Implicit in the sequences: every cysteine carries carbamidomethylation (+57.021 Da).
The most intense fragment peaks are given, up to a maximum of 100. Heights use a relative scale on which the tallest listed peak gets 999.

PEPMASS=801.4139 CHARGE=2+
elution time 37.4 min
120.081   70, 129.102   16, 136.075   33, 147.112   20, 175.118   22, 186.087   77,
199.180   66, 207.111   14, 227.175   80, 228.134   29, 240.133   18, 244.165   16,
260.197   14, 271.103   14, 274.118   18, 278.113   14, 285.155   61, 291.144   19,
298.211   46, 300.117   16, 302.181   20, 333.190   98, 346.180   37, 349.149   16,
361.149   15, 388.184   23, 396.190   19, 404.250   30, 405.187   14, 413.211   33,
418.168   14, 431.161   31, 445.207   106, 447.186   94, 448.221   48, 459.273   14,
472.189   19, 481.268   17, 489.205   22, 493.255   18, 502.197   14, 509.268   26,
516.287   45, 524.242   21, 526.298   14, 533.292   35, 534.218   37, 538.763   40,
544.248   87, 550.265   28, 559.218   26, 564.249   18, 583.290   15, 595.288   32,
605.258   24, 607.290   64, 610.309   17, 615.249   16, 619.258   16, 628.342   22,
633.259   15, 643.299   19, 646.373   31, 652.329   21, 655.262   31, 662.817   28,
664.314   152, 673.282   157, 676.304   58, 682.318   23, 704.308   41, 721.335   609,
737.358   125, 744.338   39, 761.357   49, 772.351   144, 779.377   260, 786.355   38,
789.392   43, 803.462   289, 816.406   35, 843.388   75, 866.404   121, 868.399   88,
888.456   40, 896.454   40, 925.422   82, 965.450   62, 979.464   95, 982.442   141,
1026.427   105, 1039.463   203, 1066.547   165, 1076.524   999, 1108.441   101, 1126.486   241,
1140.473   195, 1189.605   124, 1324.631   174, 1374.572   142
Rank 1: ANVQLPSDMLEVASK
Posterior probability: 99%
Modifications: none
Chemical formula: C68H116N18O24S
Precursor error: +0.1 ppm
Intensity explained: 26%
Bonds covered: 9 of 14
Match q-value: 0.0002
What each peak is: 147.11 -> y1+; 404.25 -> y4+; 533.29 -> y5+; 646.37 -> y6+; 979.46 -> y9+; 1076.52 -> y10+; 538.76 -> y10++; 1189.61 -> y11+; 186.09 -> b2+; 285.16 -> b3+; 413.21 -> b4+; 526.30 -> b5+; 129.10 -> y1-H2O+; 396.19 -> b4-NH3+; 509.27 -> b5-NH3+; 300.12 -> internal-PSD; 431.16 -> internal-PSDM; 447.19 -> internal-SDML; 673.28 -> internal-PSDMLE

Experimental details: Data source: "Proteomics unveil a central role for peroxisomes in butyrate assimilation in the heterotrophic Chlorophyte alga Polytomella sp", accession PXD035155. The sample was taken from Polytomella sp. SAG 198.80. Sample details: strain: SAG 198.80; material: cells; medium: HBP medium with butyrate (1 gC/L); time: exponential growth phase. Proteolysis was carried out with trypsin. Acquired on Q Exactive HF.